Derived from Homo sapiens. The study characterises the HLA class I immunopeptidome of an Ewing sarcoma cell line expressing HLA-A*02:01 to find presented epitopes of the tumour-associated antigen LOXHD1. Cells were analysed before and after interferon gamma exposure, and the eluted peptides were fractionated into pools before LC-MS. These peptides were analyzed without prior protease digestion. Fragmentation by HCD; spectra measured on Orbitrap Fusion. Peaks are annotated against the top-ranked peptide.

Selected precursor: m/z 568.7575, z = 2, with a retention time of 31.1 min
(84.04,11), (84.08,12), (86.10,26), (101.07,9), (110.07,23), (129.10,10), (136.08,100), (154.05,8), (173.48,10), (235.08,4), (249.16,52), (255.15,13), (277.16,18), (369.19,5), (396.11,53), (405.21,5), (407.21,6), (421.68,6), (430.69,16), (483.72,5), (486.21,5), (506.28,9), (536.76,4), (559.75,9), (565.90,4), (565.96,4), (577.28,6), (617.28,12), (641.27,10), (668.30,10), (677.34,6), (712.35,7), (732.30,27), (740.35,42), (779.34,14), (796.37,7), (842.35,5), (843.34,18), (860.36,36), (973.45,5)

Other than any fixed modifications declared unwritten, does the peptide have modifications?
Yes (oxidation on M6).

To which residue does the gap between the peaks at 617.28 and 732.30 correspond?
The residue matching the gap of 115.02 is aspartate (D), residue mass 115.03.

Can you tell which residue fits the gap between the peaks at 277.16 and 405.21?
The separation is 128.05, consistent with glutamine (Q) at residue mass 128.06.

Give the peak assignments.
255.15 = y(2), 369.19 = y(3), 617.28 = y(5), 732.30 = y(6), 860.36 = y(7), 430.69 = y(7)^2, 973.45 = y(8), 277.16 = b(2), 405.21 = b(3), 668.30 = y(6)-64, 796.37 = y(7)-64, 842.35 = y(7)-18, 843.34 = y(7)-17, 421.68 = y(7)-18^2, 249.16 = a(2), 559.75 = parent-18^2, 84.04 = imm(Q-17), 86.10 = imm(L/I), 101.07 = imm(Q), 110.07 = imm(H), 136.08 = imm(Y)

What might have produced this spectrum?
YLQDTM(+15.99)NHV - 99%